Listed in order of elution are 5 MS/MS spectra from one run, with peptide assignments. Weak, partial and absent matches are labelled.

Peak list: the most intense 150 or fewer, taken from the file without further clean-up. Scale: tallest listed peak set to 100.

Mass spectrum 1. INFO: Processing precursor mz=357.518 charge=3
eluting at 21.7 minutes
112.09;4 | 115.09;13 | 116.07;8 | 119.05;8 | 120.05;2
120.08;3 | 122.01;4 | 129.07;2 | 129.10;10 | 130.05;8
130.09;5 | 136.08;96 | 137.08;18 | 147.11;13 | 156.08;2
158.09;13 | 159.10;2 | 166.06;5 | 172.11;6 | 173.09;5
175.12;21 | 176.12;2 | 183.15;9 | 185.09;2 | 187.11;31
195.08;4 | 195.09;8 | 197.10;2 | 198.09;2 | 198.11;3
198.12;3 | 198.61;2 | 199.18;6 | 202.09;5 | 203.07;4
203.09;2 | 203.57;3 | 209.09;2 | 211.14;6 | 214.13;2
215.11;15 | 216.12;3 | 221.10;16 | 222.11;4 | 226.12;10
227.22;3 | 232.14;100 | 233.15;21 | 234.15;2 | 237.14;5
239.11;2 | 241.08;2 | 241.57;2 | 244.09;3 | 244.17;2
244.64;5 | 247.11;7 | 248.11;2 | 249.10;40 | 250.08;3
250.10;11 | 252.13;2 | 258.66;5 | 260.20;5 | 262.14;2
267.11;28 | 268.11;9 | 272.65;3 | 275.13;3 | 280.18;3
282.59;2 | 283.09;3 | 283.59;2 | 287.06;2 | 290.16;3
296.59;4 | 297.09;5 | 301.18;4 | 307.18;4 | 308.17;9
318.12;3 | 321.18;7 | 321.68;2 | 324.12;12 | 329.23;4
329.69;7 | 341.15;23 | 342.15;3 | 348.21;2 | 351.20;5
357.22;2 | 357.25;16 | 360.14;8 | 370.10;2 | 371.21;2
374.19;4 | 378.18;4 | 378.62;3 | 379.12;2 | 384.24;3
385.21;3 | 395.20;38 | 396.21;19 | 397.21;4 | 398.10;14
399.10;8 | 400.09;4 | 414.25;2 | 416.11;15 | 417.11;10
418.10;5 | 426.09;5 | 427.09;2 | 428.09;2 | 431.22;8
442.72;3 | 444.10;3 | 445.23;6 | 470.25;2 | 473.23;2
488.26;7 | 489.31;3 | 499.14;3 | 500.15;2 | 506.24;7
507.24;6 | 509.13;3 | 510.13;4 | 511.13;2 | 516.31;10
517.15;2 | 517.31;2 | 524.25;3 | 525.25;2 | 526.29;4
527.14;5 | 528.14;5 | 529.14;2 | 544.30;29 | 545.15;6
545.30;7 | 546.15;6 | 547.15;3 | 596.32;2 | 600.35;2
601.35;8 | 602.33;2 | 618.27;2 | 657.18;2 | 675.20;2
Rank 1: VHHGLPQDPA (prob. 85%)
Mods: none
Bonds covered: 7 of 9
Organism: Danio rerio
Marked peaks: 187.11 is y2+, 237.14 is b2+, 374.19 is b3+, 431.22 is b4+, 544.30 is b5+, 272.65 is b5++, 321.18 is b6++, 385.21 is b7++, 442.72 is b8++, 526.29 is b5-H2O+, 516.31 is a5+, 321.68 is b6++ M+1, 517.31 is a5+ M+1, 545.30 is b5+ M+1

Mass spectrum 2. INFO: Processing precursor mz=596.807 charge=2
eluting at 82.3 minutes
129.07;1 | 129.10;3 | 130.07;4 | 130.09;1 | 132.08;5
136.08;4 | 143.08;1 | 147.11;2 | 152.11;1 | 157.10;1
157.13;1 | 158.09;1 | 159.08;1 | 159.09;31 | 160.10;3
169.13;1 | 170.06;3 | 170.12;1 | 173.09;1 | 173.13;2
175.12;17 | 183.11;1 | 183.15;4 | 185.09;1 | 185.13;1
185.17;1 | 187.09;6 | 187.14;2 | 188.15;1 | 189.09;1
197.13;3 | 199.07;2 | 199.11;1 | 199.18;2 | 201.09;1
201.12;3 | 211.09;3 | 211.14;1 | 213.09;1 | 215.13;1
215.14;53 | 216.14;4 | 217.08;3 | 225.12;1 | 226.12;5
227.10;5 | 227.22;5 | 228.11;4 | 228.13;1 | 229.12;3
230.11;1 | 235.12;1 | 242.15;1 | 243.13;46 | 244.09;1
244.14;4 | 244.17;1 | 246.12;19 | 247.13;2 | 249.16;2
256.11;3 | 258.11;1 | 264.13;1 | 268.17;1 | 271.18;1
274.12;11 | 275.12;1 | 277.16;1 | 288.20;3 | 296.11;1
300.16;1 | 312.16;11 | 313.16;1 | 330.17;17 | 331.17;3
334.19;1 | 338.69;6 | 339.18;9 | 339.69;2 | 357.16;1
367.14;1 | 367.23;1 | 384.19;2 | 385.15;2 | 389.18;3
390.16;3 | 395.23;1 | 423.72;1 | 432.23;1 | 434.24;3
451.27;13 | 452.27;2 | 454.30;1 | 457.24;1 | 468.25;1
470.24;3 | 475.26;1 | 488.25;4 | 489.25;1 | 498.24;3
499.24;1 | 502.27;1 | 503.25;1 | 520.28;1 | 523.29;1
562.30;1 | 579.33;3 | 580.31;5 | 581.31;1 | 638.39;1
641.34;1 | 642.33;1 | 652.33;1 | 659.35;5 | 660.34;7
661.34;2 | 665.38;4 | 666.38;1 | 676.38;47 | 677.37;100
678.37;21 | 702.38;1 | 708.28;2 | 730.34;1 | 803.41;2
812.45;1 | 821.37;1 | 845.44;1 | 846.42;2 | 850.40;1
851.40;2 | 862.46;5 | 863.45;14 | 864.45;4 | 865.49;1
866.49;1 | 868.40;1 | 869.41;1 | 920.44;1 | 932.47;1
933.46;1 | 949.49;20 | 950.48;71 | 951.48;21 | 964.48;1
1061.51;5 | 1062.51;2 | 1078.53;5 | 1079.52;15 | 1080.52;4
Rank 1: LESWPQ[Deamidated]YLR (prob. 98%)
Mods: deamidation on Q6
Bonds covered: 8 of 8
Organism: Danio rerio
Marked peaks: 175.12 is y1+, 288.20 is y2+, 451.27 is y3+, 580.31 is y4+, 677.37 is y5+, 339.18 is y5++, 863.45 is y6+, 432.23 is y6++, 950.48 is y7+, 1079.52 is y8+, 243.13 is b2+, 330.17 is b3+, 158.09 is y1-NH3+, 271.18 is y2-NH3+, 434.24 is y3-NH3+, 562.30 is y4-H2O+, 660.34 is y5-NH3+, 846.42 is y6-NH3+, 423.72 is y6-NH3++, 932.47 is y7-H2O+, 1061.51 is y8-H2O+, 225.12 is b2-H2O+, 312.16 is b3-H2O+, 498.24 is b4-H2O+, 215.14 is a2+, 189.09 is ES-CO internal, 199.07 is ES-H2O internal, 199.11 is PQ[Deamidated]-CO internal, 217.08 is ES internal, 227.10 is PQ[Deamidated] internal, 246.12 is SW-CO internal, 249.16 is YL-CO internal, 256.11 is SW-H2O internal, 274.12 is SW internal, 277.16 is YL internal, 390.16 is PQ[Deamidated]Y internal, 503.25 is PQ[Deamidated]YL internal, 136.08 is imm Y, 159.09 is imm W, 160.10 is imm W M+1, 216.14 is a2+ M+1, 244.14 is b2+ M+1, 247.13 is SW-CO internal M+1, 275.12 is SW internal M+1, 313.16 is b3-H2O+ M+1, 331.17 is b3+ M+1, 339.69 is y5++ M+1, 452.27 is y3+ M+1, 499.24 is b4-H2O+ M+1, 581.31 is y4+ M+1, 661.34 is y5-NH3+ M+1, 678.37 is y5+ M+1, 864.45 is y6+ M+1, 951.48 is y7+ M+1, 1062.51 is y8-H2O+ M+1, 1080.52 is y8+ M+1

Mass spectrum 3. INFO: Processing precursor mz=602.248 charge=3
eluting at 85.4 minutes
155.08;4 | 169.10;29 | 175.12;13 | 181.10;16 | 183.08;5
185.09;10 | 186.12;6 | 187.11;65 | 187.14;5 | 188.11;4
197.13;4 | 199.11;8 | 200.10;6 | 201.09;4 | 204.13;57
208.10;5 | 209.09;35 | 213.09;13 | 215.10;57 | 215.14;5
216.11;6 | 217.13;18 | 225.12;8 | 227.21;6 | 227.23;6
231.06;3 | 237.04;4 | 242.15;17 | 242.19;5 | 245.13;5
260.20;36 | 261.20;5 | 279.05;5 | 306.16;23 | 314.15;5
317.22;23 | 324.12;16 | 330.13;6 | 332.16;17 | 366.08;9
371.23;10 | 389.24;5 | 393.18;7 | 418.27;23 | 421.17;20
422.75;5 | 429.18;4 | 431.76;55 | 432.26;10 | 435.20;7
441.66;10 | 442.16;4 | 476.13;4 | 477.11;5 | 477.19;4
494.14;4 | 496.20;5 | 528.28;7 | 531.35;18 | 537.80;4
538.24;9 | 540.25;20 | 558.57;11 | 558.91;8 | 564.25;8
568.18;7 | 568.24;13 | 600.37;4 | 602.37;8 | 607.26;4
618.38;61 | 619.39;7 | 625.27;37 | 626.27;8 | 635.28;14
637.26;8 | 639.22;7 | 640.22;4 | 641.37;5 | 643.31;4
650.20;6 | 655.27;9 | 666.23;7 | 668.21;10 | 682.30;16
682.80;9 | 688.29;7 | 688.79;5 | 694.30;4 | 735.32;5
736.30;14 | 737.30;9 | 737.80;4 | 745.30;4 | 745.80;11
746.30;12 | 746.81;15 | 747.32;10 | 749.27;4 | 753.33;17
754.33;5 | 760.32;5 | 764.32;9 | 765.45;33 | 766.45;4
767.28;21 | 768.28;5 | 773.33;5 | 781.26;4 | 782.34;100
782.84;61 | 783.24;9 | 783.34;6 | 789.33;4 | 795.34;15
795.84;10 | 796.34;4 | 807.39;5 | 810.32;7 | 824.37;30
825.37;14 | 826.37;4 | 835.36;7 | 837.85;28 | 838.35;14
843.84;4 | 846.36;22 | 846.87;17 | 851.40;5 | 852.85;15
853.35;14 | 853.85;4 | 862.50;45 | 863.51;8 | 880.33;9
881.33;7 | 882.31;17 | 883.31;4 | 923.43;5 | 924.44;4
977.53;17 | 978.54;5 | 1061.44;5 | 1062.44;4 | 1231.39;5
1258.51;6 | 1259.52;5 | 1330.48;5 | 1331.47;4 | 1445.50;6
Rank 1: VDVDDAQDVAQSC[Methylthio]EIK plus an aluminium ion in place of three protons (+23.958 Da), site not determined (prob. 40%)
Marked peaks: 260.20 is y2+, 389.24 is y3+, 538.24 is y4+, 625.27 is y5+, 753.33 is y6+, 824.37 is y7+, 923.43 is y8+, 215.10 is b2+, 568.18 is b5+, 639.22 is b6+, 767.28 is b7+, 882.31 is b8+, 242.19 is y2-H2O+, 371.23 is y3-H2O+, 607.26 is y5-H2O+, 735.32 is y6-H2O+, 736.30 is y6-NH3+, 749.27 is b7-H2O+, 187.11 is a2+, 330.13 is DVD internal, 366.08 is SC[+45.9877]E internal, 494.14 is QSC[+45.9877]E internal, 188.11 is a2+ M+1, 216.11 is b2+ M+1, 261.20 is y2+ M+1, 626.27 is y5+ M+1, 640.22 is b6+ M+1, 737.30 is y6-NH3+ M+1, 754.33 is y6+ M+1, 768.28 is b7+ M+1, 825.37 is y7+ M+1, 826.37 is y7+ M+2, 883.31 is b8+ M+1, 924.44 is y8+ M+1

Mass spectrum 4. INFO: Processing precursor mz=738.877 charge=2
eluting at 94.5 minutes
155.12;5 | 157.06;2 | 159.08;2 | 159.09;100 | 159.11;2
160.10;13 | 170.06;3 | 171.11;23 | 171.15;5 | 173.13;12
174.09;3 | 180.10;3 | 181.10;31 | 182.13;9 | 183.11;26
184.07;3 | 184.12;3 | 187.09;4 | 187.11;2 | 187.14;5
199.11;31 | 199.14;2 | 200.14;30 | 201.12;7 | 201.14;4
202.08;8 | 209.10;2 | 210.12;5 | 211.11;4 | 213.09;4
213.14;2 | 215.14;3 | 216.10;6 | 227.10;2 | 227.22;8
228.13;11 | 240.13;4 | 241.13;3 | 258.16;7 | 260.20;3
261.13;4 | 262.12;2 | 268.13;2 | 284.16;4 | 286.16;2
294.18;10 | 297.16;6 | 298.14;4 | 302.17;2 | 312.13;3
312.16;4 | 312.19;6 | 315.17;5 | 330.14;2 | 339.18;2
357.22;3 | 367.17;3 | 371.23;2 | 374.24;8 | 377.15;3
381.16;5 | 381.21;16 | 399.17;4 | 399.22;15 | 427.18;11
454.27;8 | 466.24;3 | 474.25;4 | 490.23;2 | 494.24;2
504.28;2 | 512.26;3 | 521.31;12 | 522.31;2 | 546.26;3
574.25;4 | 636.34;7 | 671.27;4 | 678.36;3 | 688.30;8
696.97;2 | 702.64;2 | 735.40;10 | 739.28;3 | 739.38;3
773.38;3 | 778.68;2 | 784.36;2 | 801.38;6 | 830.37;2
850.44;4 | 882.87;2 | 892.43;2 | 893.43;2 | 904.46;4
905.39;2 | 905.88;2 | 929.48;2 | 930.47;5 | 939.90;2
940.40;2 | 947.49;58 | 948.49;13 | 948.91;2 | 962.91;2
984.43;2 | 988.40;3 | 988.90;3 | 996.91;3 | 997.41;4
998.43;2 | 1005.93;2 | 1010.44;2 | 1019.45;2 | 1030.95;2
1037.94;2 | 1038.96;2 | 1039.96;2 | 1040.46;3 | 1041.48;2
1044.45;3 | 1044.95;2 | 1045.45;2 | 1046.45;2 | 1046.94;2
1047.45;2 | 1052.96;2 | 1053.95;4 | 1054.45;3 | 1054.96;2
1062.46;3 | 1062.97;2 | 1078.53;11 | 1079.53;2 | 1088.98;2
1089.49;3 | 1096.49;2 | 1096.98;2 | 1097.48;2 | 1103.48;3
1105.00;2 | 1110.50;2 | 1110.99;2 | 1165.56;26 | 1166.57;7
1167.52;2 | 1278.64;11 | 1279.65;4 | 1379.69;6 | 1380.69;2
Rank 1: PTISMPDVDFNLK (prob. 99%)
Mods: none
Bonds covered: 11 of 12
Organism: Danio rerio
Marked peaks: 260.20 is y2+, 374.24 is y3+, 521.31 is y4+, 636.34 is y5+, 735.40 is y6+, 850.44 is y7+, 947.49 is y8+, 474.25 is y8++, 1078.53 is y9+, 1165.56 is y10+, 1278.64 is y11+, 1379.69 is y12+, 199.11 is b2+, 312.19 is b3+, 399.22 is b4+, 357.22 is y3-NH3+, 504.28 is y4-NH3+, 929.48 is y8-H2O+, 181.10 is b2-H2O+, 294.18 is b3-H2O+, 381.21 is b4-H2O+, 512.26 is b5-H2O+, 171.11 is a2+, 371.23 is a4+, 173.13 is IS-CO internal, 183.11 is IS-H2O internal, 187.14 is TI-CO internal, 200.14 is NL-CO internal, 201.12 is IS internal, 213.09 is PD internal, 215.14 is TI internal, 228.13 is NL internal, 262.12 is FN internal, 284.16 is TIS-H2O internal, 302.17 is TIS internal, 312.16 is PDV internal, 377.15 is DFN internal, 427.18 is PDVD internal, 490.23 is DFNL internal, 574.25 is PDVDF internal, 688.30 is PDVDFN internal, 184.12 is IS-H2O internal M+1, 201.14 is NL-CO internal M+1, 522.31 is y4+ M+1, 948.49 is y8+ M+1, 1079.53 is y9+ M+1, 1166.57 is y10+ M+1, 1279.65 is y11+ M+1, 1380.69 is y12+ M+1

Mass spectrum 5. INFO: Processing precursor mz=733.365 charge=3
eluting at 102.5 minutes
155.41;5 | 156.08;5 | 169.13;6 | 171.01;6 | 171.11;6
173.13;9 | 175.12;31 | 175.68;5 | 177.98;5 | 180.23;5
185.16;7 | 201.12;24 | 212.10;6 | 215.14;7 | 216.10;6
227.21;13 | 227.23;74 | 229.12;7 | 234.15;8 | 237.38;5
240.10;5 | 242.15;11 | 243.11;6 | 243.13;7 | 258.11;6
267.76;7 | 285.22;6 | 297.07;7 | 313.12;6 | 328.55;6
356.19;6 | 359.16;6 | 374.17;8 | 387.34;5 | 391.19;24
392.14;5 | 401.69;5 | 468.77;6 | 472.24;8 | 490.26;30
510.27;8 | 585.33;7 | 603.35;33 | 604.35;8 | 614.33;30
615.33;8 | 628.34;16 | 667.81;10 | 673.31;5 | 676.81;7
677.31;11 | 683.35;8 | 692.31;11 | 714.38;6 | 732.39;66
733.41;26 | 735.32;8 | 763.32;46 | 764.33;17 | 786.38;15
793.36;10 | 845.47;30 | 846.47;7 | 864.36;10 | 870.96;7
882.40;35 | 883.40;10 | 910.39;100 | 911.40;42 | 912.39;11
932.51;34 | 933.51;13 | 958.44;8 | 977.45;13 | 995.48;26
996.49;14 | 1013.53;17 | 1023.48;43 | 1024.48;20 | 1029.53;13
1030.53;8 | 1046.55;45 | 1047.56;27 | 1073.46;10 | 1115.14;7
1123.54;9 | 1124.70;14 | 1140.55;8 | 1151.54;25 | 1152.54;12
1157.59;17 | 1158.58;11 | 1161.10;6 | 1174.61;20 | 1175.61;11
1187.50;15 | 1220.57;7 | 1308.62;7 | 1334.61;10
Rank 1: RLNTEC[+45.9877]FLQNSLELVSER as its M+1 isotope (prob. 90%)
Organism: Danio rerio
Marked peaks: 175.12 is y1+, 391.19 is y3+, 490.26 is y4+, 603.35 is y5+, 845.47 is y7+, 932.51 is y8+, 1046.55 is y9+, 1174.61 is y10+, 614.33 is b5+, 763.32 is b6+, 910.39 is b7+, 1023.48 is b8+, 1151.54 is b9+, 676.81 is b11++, 374.17 is y3-NH3+, 714.38 is y6-H2O+, 1029.53 is y9-NH3+, 1157.59 is y10-NH3+, 1334.61 is b11-H2O+, 667.81 is b11-H2O++, 735.32 is a6+, 882.40 is a7+, 995.48 is a8+, 1123.54 is a9+, 173.13 is SL-CO internal, 201.12 is SL internal, 215.14 is LE-CO internal, 216.10 is NT internal, 242.15 is LQ internal, 243.11 is QN internal, 243.13 is LE internal, 297.07 is C[+45.9877]F internal, 356.19 is LQN internal, 604.35 is y5+ M+1, 677.31 is b11++ M+1, 764.33 is b6+ M+1, 846.47 is y7+ M+1, 883.40 is a7+ M+1, 911.40 is b7+ M+1, 912.39 is b7+ M+2, 933.51 is y8+ M+1, 996.49 is a8+ M+1, 1024.48 is b8+ M+1, 1030.53 is y9-NH3+ M+1, 1047.56 is y9+ M+1, 1152.54 is b9+ M+1, 1175.61 is y10+ M+1

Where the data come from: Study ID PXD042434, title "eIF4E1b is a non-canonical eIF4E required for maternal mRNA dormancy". Source organism: Danio rerio. Digest: trypsin. The data were collected using HCD fragmentation.